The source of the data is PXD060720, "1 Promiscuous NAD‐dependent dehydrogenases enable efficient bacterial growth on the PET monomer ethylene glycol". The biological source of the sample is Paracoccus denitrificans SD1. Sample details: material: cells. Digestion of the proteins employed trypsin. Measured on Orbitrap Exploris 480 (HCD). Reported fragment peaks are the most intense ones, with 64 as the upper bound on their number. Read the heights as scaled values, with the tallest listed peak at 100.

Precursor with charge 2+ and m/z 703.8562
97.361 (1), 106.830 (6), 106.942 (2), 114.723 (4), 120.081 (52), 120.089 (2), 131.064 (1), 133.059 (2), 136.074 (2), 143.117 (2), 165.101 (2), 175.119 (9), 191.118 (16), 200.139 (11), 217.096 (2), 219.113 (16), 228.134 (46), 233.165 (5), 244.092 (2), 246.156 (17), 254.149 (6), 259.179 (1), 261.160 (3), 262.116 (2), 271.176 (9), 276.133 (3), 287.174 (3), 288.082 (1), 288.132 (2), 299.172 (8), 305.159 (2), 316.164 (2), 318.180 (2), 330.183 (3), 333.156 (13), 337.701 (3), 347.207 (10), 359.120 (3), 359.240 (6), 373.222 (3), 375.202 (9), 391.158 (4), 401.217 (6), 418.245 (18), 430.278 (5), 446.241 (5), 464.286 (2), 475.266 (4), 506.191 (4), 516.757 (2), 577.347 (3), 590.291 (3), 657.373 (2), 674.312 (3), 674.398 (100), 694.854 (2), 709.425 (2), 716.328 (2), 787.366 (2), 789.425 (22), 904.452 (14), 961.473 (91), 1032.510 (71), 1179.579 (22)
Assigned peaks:
120.081	Imm-F
175.119	y1
191.118	int(FA-28)
200.139	a3
219.113	int(FA)
228.134	b3
233.165	int(IF-28)
244.092	int(AGD)
246.156	y2
261.160	int(IF)
276.133	int(FAG)
288.082	int(GDD)
316.164	int(PFA)
318.180	int(GIF)
347.207	a4
359.120	int(AGDD)
359.240	y3
375.202	b4
391.158	int(FAGD)
418.245	a5
430.278	y4
446.241	b5
516.757	y10(2+)
577.347	y5
590.291	y11(2+)
657.373	y6-17
674.398	y6
694.854	parent-18(2+)
789.425	y7
904.452	y8
961.473	y9
1032.510	y10
1179.579	y11
Interpretation: GGIFAGDDPFAIAR
Probability correct: 99%
Next best: none
Mods: none; Monoisotopic mass: 1405.6990 Da; Precursor error: -0.8 ppm; Intensity explained: 84%; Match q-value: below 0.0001; Source protein: Pyridoxine/pyridoxamine 5'-phosphate oxidase (pdxH, A1B0C6); Location: 5-18; Taxon: Paracoccus denitrificans; Measured neutral mass: 1405.698 Da; Stretches of unproven order: G1-I3